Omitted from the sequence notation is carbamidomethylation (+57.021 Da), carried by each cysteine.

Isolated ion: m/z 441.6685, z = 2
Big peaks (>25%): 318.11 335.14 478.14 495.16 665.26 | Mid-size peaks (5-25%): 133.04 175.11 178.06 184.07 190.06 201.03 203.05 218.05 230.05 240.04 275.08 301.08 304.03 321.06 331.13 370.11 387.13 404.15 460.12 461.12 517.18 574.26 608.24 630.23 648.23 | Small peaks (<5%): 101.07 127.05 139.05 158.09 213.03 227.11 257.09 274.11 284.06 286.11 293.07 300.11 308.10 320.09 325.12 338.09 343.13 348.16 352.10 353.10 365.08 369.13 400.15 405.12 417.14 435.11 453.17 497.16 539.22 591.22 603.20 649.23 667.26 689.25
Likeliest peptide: GCGLCCR (about even, 50%); alternatively GCGICCR (about even, 50%)
The sequence fits with Ile and with Leu.
Precursor neutral mass: 881.322 Da
Annotation for the first candidate: 175.11 [y1]; 335.14 [y2]; 495.16 [y3]; 608.24 [y4]; 665.26 [y5]; 218.05 [b2]; 275.08 [b3]; 158.09 [y1-17]; 318.11 [y2-17]; 478.14 [y3-17]; 591.22 [y4-17]; 648.23 [y5-17]; 201.03 [b2-17]; 257.09 [b3-18]; 370.11 [b4-18]; 190.06 [a2]; 649.23 [y5-17 isotope]

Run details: The sample comes from Sparus aurata. Digestion was done with trypsin. Instrument: Q-Tof Ultima. Fragment m/z values are accurate only to about 0.5.